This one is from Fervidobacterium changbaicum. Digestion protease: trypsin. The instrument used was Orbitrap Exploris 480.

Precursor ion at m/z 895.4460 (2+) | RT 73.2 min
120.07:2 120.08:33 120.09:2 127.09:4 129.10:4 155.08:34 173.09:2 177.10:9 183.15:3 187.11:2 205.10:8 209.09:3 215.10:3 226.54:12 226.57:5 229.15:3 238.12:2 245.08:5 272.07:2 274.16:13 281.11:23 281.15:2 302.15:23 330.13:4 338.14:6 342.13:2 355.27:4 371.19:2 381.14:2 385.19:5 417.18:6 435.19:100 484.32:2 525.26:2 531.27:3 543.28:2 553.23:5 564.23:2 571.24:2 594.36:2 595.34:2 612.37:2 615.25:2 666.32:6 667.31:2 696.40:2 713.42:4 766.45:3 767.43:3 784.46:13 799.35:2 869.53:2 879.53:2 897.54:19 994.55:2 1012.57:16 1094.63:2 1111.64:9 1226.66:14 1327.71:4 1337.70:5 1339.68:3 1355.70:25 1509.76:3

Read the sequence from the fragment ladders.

With a charge of 2+, the precursor at m/z 895.4460 amounts to 1788.877 Da as a neutral molecule.

Beginning at water plus a proton (19.018), read the y ions from the C-terminus:
y2 281.11: +262.09 = maybe D + F, or M + M; order not shown
y3 338.14: +57.03 = G
y4 435.19: +97.05 = P
y5 564.23: +129.04 = E
Whole peptide (MH+) minus the last y ion: 1225.65 = unidentified residues

Stepping through the b ions from the N-terminus, beginning from a proton (1.007):
b? 355.27: +354.26 = unidentified residues
b? 484.32: +129.05 = E
b? 612.37: +128.05 = Q
b? 713.42: +101.05 = T
b? 784.46: +71.04 = A
b? 897.54: +113.08 = L/I
b? 1012.57: +115.03 = D
b? 1111.64: +99.07 = V
b? 1226.66: +115.02 = D
b? 1355.70: +129.04 = E

Together the steps give <354.26>EQTALDVDEPG<262.09>, with each open stretch written as its mass. Each L may be isoleucine.

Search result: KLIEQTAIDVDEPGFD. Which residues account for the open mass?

KLI weighs 354.263, for the gap of 354.26.
FD weighs 262.095, for the gap of 262.09.
Calculated mass 1788.878 Da; observed 1788.877 Da.

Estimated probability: 99%
Ion assignments: y4 = 435.19, int. PG = 155.08, imm F = 120.08, b12 = 1355.70, y2 = 281.11, int. PGF = 302.15, b8 = 897.54, b9 = 1012.57, b11 = 1226.66, b7 = 784.46, b10 = 1111.64, int. GF-CO = 177.10, int. GF = 205.10, y3 = 338.14, y4-H2O = 417.18, int. DE = 245.08, b12-H2O = 1337.70, b3 = 355.27, int. PG-CO = 127.09, b6 = 713.42, int. DVD = 330.13, a12 = 1327.71, int. DV = 215.10, b7-NH3 = 767.43, b7-H2O = 766.45, b8-H2O = 879.53, b4 = 484.32, b5 = 612.37, int. DV-CO = 187.11, b5-H2O = 594.36, b5-NH3 = 595.34, y5 = 564.23, int. TA = 173.09, int. IEQ = 371.19, int. DEP = 342.13